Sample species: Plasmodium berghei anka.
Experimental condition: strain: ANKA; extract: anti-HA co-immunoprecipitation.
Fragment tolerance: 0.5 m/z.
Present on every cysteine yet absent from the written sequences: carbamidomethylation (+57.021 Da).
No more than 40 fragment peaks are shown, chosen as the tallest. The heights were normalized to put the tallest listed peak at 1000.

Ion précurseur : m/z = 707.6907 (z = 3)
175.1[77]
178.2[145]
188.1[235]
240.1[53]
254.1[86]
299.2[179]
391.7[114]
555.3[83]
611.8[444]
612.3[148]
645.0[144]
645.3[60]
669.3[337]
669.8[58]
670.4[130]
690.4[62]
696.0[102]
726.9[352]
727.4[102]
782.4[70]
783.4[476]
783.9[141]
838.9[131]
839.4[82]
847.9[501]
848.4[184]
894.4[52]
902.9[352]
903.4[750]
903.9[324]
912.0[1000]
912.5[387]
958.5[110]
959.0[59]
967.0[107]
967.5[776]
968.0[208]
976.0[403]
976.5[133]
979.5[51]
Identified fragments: none made
Suggested sequence: no confident match